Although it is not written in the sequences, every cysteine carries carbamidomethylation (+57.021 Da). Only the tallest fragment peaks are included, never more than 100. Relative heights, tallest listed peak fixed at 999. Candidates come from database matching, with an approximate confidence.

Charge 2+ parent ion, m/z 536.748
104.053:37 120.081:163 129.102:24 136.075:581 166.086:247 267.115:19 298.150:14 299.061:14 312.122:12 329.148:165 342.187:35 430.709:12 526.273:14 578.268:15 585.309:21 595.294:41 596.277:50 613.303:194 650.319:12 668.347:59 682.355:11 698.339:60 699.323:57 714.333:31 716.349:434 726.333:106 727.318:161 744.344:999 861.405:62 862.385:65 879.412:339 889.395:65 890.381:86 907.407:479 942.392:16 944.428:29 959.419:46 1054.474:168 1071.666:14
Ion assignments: y_1 166.086, y_2 329.148, y_8 944.428, b_3 342.187, b_5 526.273, b_6 613.303, b_7 744.344, b_8 907.407, b_6-18 595.294, b_6-17 596.277, b_6-18^2 298.150, b_7-18 726.333, b_7-17 727.318, b_8-18 889.395, b_8-17 890.381, a_6 585.309, a_7 716.349, a_8 879.412, immonium M 104.053, immonium F 120.081, immonium Y 136.075
Proposed peptides:
* QGRPSSMYF (near certain)
PTMs: none
Molecular formula: C47H69N13O14S
Share of listed intensity explained: 86%
Bonds covered: 6 of 8
Order not fixed by the main ion series: G2-R3, P4-S5

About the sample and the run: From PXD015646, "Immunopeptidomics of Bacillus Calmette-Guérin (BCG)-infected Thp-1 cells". PMA-differentiated THP-1 cells infected with BCG-GFP; lysis, immunoprecipitation with W6/32 (HLA class I), acid elution, RP-HPLC cleanup into two pooled fractions (odd/even); nanoLC-MS/MS on Orbitrap Fusion Lumos, HCD, searched with no enzyme specificity. Sample details: organism: Homo sapiens infected with Mycobacterium bovis BCG; strain: THP-1; material: macrophage-like cells (PMA-differentiated); treatment: infection with BCG-GFP; extract: HLA class I-bound peptides (W6/32 immunoprecipitation); fraction: pooled odd HPLC fractions. Take into account that no protease digestion was applied to these peptides. MS/MS acquired on Orbitrap Fusion Lumos.